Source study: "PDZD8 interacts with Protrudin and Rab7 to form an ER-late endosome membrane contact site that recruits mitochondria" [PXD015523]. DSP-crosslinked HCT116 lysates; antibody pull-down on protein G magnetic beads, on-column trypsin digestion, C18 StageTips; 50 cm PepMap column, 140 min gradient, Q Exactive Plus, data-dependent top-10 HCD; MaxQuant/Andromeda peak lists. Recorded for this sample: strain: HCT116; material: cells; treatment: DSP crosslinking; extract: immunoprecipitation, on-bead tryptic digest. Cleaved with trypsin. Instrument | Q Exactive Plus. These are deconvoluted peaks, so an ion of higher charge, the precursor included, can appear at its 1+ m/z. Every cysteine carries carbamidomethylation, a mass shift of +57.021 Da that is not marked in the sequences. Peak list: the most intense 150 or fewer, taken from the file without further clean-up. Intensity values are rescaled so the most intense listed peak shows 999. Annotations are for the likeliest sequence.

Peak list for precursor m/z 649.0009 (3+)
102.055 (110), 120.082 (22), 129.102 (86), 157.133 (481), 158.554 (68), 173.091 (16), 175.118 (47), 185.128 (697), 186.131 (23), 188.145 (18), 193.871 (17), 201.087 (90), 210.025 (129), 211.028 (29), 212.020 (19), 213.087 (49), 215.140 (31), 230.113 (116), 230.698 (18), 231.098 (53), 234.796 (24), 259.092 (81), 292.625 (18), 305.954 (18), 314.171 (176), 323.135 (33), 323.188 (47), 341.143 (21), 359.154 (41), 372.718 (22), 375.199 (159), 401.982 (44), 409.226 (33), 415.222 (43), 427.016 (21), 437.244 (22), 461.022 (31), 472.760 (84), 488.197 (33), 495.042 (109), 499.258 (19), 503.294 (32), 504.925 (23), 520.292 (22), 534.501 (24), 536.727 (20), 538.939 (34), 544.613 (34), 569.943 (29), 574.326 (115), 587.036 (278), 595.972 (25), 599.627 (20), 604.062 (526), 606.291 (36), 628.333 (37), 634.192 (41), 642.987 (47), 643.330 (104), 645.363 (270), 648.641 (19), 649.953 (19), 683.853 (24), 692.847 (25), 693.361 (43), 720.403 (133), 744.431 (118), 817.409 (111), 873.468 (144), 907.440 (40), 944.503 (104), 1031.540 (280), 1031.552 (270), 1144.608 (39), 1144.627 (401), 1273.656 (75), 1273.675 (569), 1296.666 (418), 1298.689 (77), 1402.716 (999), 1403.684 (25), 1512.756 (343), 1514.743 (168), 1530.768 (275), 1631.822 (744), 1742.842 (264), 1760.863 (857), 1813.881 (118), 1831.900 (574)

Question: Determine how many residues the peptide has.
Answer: 18 residues in total.

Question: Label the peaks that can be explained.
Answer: imm. E 102.055, a2+ 157.133, int(AE-CO) 173.091, y1+ 175.118, b2+ 185.128, b2+ M+1 186.131, int(AE) 201.087, int(ET-H2O) 213.087, int(TQ) 230.113, int(ET) 231.098, int(EE) 259.092, b3+ 314.171, y6++ 323.188, int(ETQ-H2O) 341.143, int(ETQ) 359.154, y7++ 372.718, y3+ 375.199, b4+ 415.222, y8++ 437.244, y9++ 472.760, int(ETQE) 488.197, y4+ 503.294, y15+++ 544.613, y5+ 574.326, y6-NH3+ 628.333, prec-H2O+++ 642.987, prec-NH3+++ 643.330, y6+ 645.363, y13-H2O++ 692.847, y7+ 744.431, y8+ 873.468, y17-H2O++ 907.440, y9+ 944.503, y10+ 1031.552, y11+ 1144.627, y12+ 1273.675, y13+ 1402.716, y14-H2O+ 1512.756, y14+ 1530.768, y15+ 1631.822, y16-H2O+ 1742.842, y16+ 1760.863, y17-H2O+ 1813.881, y17+ 1831.900

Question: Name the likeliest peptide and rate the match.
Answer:
1. LAETQEEISAEVAAKAER, 0.99